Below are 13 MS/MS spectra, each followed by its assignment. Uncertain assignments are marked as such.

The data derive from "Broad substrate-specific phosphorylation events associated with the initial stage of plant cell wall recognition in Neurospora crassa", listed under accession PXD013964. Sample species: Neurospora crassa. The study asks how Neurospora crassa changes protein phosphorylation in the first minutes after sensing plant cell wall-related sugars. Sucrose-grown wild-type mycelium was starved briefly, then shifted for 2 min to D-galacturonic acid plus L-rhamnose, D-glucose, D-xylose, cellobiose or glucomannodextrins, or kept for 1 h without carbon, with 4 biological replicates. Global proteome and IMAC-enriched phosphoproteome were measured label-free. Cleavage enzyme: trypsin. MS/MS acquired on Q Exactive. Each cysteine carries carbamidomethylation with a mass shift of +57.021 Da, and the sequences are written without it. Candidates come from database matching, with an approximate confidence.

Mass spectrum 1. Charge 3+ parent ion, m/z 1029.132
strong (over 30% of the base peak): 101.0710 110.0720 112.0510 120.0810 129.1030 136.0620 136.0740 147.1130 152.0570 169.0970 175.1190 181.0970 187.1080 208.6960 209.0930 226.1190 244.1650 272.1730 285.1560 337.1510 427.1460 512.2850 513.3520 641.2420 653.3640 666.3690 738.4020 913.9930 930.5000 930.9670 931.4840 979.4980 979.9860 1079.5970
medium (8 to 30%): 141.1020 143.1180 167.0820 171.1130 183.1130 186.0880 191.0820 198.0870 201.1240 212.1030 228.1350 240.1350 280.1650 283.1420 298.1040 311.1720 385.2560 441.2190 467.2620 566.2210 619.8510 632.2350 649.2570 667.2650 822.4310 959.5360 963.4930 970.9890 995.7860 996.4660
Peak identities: [(101.0710, "imm. Q"), (110.0720, "imm. H"), (175.1190, "y1"), (181.0970, "a2"), (191.0820, "b2-H2O"), (209.0930, "b2"), (285.1560, "y4^2"), (337.1510, "b3"), (441.2190, "y3"), (566.2210, "b5"), (649.2570, "b6-H2O"), (666.3690, "y5"), (667.2650, "b6"), (930.9670, "y15^2"), (959.5360, "y8-H3PO4"), (979.4980, "y16-H2O^2"), (979.9860, "y16-NH3^2"), (996.4660, "precursor-H3PO4^3")]
Possible sequences:
#1 (-17.03)-QPQNDTAEAGDDLIISPVT(+79.97)PLT(+79.97)PKHER (leaning)
#2 (-17.03)-QPQNDTAEAGDDLIIS(+79.97)PVTPLT(+79.97)PKHER (doubtful)
The peaks do not settle the modification site.

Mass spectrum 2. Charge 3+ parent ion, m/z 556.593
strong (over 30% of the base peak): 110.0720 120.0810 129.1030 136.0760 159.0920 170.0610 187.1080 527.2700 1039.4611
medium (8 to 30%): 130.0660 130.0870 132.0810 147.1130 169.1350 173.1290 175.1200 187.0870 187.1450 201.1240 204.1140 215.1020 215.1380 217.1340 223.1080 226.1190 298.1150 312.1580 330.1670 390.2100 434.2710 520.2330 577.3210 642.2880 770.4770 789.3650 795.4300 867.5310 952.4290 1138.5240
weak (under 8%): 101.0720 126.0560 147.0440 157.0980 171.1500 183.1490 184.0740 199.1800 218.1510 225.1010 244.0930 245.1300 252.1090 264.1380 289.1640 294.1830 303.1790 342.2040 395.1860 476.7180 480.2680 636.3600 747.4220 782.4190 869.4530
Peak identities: no ion series assigned
Possible sequences: no reliable match

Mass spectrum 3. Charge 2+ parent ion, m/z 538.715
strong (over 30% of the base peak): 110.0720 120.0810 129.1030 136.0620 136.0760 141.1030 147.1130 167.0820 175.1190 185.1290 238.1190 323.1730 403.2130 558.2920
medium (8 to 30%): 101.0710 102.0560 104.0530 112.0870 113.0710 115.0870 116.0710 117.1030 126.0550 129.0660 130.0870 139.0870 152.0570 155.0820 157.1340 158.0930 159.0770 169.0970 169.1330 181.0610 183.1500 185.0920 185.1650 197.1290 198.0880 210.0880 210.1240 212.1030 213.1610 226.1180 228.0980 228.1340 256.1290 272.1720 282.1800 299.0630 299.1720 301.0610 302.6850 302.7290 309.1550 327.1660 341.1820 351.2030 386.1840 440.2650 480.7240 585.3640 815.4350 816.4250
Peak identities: no ion series assigned
Possible sequences: none found

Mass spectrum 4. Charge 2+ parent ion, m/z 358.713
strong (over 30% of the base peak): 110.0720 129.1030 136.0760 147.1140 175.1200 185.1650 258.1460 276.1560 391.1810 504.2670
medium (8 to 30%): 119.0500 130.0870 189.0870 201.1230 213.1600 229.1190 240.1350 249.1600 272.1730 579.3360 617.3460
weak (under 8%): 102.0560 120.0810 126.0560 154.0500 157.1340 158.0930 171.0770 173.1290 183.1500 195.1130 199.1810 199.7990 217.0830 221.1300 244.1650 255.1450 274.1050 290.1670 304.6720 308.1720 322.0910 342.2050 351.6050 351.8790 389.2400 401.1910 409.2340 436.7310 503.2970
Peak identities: no ion series assigned
Possible sequences: none found

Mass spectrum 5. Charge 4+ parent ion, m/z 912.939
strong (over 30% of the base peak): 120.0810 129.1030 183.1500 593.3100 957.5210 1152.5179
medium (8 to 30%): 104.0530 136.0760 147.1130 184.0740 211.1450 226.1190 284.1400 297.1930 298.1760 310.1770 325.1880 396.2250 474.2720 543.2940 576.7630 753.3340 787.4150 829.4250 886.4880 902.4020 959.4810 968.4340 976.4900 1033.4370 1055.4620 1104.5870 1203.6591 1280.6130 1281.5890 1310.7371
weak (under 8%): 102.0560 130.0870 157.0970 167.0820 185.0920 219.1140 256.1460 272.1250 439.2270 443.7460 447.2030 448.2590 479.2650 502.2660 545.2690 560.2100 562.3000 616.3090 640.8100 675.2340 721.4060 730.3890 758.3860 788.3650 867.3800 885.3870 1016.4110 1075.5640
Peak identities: no ion series assigned
Possible sequences: unknown

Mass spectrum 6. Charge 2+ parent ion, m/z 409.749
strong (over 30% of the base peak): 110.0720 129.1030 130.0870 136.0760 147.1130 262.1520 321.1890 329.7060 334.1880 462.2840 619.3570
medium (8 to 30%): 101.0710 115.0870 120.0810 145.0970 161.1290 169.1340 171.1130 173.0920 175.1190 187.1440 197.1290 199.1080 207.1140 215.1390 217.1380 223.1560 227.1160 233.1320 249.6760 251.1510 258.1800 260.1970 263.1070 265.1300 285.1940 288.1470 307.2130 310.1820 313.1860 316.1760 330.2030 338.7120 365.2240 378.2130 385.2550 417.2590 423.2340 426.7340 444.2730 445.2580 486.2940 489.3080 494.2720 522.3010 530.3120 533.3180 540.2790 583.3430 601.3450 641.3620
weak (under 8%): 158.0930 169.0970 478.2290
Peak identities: [(129.1030, "y1-H2O"), (130.0870, "y1-NH3"), (147.1130, "y1"), (260.1970, "y2"), (444.2730, "y4-H2O"), (445.2580, "y4-NH3"), (462.2840, "y4")]
Possible sequences:
#1 KDLTTLK (doubtful)

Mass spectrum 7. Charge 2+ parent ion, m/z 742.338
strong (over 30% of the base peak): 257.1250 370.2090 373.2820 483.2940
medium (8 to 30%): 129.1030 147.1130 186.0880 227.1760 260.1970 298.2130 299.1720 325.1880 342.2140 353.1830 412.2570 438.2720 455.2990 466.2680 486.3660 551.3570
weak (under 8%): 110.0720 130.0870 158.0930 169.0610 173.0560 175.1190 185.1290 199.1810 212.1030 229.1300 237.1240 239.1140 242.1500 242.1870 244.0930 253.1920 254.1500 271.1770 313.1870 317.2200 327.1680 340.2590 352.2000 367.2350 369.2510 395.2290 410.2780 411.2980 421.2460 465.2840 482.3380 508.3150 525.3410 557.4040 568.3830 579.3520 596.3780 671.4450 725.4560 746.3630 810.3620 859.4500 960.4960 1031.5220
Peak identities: no ion series assigned
Possible sequences: none found

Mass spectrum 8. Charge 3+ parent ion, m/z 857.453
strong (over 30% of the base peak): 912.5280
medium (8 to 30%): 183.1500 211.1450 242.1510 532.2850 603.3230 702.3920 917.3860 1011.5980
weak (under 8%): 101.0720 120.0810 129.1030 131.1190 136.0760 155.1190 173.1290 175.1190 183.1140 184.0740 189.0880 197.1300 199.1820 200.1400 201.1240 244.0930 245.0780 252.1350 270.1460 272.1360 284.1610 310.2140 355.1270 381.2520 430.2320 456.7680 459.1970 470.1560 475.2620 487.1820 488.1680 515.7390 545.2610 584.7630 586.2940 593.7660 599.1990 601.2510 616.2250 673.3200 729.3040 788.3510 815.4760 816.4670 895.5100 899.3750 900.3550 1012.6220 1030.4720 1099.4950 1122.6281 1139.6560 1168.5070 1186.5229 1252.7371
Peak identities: no ion series assigned
Possible sequences: unidentified

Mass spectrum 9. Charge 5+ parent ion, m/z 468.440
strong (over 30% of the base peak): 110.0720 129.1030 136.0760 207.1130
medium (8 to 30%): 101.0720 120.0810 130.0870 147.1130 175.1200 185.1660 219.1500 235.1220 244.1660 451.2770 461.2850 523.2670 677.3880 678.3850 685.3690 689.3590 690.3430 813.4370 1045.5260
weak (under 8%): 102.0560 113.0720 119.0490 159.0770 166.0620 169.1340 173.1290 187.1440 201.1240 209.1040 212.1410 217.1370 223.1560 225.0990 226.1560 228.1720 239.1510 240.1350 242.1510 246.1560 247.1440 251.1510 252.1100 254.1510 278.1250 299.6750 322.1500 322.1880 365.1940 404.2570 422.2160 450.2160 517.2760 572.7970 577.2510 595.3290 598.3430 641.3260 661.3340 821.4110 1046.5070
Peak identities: no ion series assigned
Possible sequences: none found

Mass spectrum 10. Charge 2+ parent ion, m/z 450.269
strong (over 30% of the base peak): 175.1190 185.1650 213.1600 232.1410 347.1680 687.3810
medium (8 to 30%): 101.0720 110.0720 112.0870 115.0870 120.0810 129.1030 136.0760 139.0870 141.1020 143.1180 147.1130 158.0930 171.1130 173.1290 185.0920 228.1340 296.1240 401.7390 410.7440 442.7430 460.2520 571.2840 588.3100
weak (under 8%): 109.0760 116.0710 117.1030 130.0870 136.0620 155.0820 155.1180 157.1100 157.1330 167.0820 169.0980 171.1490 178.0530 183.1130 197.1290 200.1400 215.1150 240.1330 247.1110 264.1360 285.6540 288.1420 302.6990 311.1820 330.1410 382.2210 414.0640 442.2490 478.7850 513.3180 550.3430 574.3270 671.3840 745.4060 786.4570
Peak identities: [(101.0720, "imm. Q"), (112.0870, "imm. R-NH3"), (157.1100, "y1-H2O"), (158.0930, "y1-NH3"), (175.1190, "y1"), (185.1650, "a2"), (213.1600, "b2"), (285.6540, "y5-H2O^2"), (571.2840, "y5-NH3"), (588.3100, "y5"), (687.3810, "y6")]
Possible sequences:
#1 LVVDIGQR (leaning)

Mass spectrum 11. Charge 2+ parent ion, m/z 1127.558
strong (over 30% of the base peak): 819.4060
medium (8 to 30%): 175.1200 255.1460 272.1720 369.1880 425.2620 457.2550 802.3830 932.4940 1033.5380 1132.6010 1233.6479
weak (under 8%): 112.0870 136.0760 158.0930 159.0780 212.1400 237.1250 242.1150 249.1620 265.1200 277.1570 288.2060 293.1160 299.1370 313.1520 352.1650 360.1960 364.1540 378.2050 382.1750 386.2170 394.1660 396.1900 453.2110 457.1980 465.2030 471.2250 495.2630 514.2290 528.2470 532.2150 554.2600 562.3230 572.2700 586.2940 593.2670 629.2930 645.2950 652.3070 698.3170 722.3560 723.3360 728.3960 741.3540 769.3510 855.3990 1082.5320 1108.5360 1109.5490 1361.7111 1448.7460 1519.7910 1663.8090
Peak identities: no ion series assigned
Possible sequences: no reliable match

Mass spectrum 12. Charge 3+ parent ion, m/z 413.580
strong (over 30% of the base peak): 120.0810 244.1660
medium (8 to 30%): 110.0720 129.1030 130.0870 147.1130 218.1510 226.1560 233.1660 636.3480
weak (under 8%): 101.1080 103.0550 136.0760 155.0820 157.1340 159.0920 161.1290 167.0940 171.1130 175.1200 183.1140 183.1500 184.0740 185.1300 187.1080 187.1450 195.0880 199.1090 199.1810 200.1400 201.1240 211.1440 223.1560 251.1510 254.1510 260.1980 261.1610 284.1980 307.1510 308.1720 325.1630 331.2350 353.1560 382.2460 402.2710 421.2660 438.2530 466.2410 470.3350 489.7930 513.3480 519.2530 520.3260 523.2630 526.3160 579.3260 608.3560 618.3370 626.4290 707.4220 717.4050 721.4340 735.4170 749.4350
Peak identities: [(101.1080, "imm. K"), (110.0720, "imm. H"), (120.0810, "imm. F"), (129.1030, "y1-H2O"), (130.0870, "y1-NH3"), (147.1130, "y1"), (171.1130, "int. LG"), (223.1560, "int. HL-CO"), (226.1560, "y2-H2O"), (233.1660, "a2"), (244.1660, "y2"), (251.1510, "int. HL"), (261.1610, "b2"), (284.1980, "int. LGL"), (308.1720, "int. HLG"), (353.1560, "int. GGTH"), (382.2460, "y7^2"), (489.7930, "y10^2"), (513.3480, "y5"), (626.4290, "y6")]
Possible sequences:
#1 FLGGTHLGLVPK (fairly confident)
Share of listed intensity explained: 67% | Cleavages seen: 6 of 11

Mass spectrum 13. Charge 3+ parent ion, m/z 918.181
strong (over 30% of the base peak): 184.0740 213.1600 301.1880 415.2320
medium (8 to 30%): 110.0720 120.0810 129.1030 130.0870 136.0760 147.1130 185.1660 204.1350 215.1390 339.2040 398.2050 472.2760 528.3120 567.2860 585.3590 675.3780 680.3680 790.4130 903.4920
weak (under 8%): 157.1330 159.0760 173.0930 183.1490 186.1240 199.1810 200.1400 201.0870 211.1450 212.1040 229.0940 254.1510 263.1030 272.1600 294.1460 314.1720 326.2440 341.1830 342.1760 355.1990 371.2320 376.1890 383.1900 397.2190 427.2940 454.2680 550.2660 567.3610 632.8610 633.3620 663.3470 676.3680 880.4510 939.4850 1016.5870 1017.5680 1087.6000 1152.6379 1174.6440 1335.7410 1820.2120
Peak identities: no ion series assigned
Possible sequences: not identified